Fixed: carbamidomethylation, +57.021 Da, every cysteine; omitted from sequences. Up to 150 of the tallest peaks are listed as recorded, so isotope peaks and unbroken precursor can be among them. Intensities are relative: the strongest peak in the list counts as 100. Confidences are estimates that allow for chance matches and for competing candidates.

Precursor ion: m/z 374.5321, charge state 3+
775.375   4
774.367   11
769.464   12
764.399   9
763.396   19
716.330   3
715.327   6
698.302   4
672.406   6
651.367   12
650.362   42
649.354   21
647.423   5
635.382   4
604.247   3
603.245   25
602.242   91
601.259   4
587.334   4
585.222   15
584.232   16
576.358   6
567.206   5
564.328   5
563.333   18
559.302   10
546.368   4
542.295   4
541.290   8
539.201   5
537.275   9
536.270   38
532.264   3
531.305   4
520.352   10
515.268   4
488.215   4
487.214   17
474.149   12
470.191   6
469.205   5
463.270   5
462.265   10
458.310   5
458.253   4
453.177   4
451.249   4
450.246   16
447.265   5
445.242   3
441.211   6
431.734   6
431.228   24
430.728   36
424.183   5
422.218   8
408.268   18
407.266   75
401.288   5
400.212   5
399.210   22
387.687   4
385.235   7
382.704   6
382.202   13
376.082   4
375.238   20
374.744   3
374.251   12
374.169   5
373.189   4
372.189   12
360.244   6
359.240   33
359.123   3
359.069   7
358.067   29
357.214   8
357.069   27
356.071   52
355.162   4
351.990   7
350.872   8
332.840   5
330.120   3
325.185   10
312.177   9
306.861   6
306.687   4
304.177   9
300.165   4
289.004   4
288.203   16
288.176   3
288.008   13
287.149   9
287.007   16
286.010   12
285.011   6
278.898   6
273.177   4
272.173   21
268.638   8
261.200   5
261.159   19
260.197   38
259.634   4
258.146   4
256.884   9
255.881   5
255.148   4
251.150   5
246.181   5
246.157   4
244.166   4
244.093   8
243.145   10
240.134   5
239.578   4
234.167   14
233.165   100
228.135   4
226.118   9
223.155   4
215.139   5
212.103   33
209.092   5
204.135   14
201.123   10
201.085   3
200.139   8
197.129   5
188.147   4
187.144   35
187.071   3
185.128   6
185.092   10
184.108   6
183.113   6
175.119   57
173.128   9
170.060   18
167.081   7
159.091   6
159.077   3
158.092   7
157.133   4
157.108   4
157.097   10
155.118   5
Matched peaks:
- 204.14: y3(2+)
- 226.12: b2-NH3
- 243.15: b2
- 260.20: y2
- 261.20: y2+i
- 407.27: y3
- 408.27: y3+i
- 474.15: int NDDE
- 520.35: y4
- 584.23: b5-H2O
- 602.24: b5
- 603.25: b5+i
- 604.25: b5+2i
- 698.30: b6-NH3
- 715.33: b6
- 716.33: b6+i
Possible identities:
1. KNDDEIFIK | medium
Neutral mass: 1120.574 Da

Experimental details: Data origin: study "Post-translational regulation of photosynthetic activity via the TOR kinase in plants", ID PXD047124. Derived from Nicotiana benthamiana. Experimental condition: material: leaf; treatment: AZD-8055 (TOR inhibitor); dose: 10 µM. The enzyme used for digestion was trypsin. The measurements used Q Exactive as the mass spectrometer and HCD for fragmentation.